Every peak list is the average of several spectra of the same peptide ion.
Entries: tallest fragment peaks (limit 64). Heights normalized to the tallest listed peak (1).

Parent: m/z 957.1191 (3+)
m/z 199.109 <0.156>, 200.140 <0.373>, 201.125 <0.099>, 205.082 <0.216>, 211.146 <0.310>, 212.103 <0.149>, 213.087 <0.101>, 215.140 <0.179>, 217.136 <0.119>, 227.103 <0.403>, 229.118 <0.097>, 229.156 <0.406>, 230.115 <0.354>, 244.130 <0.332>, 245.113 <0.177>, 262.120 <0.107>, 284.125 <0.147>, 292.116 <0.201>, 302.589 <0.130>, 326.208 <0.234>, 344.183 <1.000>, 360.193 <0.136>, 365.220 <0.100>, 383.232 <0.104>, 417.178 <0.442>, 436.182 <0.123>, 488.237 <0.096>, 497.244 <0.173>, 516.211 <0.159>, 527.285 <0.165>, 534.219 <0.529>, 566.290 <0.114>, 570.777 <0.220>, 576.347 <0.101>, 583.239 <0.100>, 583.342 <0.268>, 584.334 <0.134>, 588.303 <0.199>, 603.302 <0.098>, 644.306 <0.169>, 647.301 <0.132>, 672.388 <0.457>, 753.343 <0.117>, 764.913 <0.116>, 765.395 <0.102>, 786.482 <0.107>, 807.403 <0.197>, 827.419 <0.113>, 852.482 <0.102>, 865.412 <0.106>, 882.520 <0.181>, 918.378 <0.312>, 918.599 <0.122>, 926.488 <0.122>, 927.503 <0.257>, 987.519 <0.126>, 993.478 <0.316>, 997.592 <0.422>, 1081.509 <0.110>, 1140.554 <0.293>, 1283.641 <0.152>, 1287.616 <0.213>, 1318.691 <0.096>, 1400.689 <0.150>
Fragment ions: y_2 +GE = 205.082; y_3 +S = 292.116; b_2 +TQ = 230.115; b_9 = 865.412; b_10 +Q = 993.478; b_10^2+ = 497.244; b_11 +F = 1140.554; b_11^2+ = 570.777; b_12 +F = 1287.616; b_12^2+ = 644.306; b_13 +I = 1400.689; b_15^2+ +NV = 807.403; b_2-H2O = 212.103; b_2-NH3 = 213.087; b_3-NH3 = 284.125; b_10-H2O^2+ = 488.237; internal ATA = 244.130
Matches:
1. TQAPHSATAQFFINVVDNDFLNFSGE | 0.90
Mods: none
Chemical formula: C129H185N33O42
Calculated mass: 2868.3355 Da
Share of listed intensity explained: 26%
Species: Escherichia coli
Stretches of unproven order: T1-Q2, A3-A9, N14-V15, V16-F23, G25-E26

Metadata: The sample under study is from Escherichia coli. The method of fragmentation was HCD.